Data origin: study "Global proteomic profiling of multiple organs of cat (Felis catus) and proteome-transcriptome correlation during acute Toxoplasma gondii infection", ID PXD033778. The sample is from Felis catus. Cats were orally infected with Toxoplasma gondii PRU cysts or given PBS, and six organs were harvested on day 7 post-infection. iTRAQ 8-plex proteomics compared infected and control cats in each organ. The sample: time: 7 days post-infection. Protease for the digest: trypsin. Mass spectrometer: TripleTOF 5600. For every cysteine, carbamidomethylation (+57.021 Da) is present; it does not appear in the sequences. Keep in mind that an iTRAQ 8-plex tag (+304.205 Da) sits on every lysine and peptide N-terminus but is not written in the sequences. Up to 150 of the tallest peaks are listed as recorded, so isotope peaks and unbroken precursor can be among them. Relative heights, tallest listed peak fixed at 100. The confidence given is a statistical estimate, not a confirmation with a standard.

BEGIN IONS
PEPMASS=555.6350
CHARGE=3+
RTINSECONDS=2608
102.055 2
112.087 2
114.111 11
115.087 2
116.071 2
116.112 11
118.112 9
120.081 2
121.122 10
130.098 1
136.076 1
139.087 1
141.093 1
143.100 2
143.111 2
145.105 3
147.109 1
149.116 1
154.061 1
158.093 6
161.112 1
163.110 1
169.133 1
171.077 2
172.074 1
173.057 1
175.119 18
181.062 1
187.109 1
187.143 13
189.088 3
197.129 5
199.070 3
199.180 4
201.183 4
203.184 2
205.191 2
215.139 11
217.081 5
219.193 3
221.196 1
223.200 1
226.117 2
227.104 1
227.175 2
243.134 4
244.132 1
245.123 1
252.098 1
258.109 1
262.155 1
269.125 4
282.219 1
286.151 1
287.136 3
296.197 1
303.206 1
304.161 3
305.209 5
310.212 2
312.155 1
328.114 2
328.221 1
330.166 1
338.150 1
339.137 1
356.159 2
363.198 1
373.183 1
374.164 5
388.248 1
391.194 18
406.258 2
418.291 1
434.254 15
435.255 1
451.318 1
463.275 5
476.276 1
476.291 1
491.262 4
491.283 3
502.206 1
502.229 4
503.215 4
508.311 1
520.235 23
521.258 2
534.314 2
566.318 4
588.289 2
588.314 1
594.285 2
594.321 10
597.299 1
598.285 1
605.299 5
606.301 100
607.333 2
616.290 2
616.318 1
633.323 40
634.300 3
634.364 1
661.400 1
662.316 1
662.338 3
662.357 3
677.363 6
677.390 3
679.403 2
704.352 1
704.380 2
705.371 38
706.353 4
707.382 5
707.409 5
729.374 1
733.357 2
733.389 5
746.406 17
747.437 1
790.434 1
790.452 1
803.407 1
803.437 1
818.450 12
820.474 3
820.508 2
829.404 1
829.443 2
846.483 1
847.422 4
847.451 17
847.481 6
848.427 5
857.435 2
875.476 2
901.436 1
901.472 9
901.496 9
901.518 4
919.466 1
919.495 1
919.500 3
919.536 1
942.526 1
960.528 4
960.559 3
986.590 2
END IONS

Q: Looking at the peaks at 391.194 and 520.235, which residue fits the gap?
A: A gap of 129.041 fits glutamate (E), residue mass 129.043.

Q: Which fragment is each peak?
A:
y1 +R	175.119
y2 +E	304.161
y3 +S	391.194
y4 +E	520.235
y5 +L	633.323
y6 +L	746.406
y7 +T	847.451
y8 +L	960.528
y11^2 +GDV	616.318
b1 +E	434.254
b2 +G	491.283
b3 +D	606.301
b4 +V	705.371
b5 +L	818.450
b6 +T	919.500
y1-NH3	158.093
y2-H2O	286.151
y2-NH3	287.136
y3-H2O	373.183
y3-NH3	374.164
y4-H2O	502.229
y4-NH3	503.215
y5-NH3	616.290
y6-NH3	729.374
y7-H2O	829.443
y8-H2O	942.526
y11-H2O^2	607.333
b3-H2O	588.289
b6-H2O	901.496
a1	406.258
a2	463.275
int. GD	173.057
int. LT-CO	187.143
int. ES-CO	189.088
int. LT-H2O	197.129
int. ES-H2O	199.070
int. LL-CO	199.180
int. LT	215.139
int. ES	217.081
int. LL	227.175
int. LE	243.134
int. LTL-H2O	310.212
int. LES-H2O	312.155
int. LTL	328.221
int. LES	330.166
immonium E	102.055
immonium R-NH3	112.087
reporter ion	114.111
reporter ion	116.112
reporter ion	118.112
reporter ion	121.122
b1 M+1	435.255

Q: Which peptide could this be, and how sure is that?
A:
1) EGDVLTLLESER	99%